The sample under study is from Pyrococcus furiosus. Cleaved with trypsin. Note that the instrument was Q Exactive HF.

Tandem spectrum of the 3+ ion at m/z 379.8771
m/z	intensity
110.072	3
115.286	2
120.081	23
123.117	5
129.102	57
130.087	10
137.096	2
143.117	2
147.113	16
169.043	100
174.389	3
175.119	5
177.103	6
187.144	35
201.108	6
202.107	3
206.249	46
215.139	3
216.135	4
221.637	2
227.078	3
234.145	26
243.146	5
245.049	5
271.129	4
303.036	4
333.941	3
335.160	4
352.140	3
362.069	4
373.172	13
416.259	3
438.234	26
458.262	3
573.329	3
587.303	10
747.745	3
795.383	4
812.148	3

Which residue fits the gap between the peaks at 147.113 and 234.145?
The interval measures 87.032 and matches serine (S), residue mass 87.032.

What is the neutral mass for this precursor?
The neutral mass is 1136.609 Da, from (m/z − 1.00728) × 3.

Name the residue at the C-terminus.
Lysine (K)

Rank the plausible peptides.
TIKEDIGFSK
Confidence: 99%

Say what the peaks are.
  120.08 F immonium
  129.10 y1-H2O
  130.09 y1-NH3
  147.11 y1
  187.14 a2
  215.14 b2
  216.14 y2-H2O
  234.15 y2
  373.17 int(KED)
  438.23 y4
  587.30 b5
  795.38 y7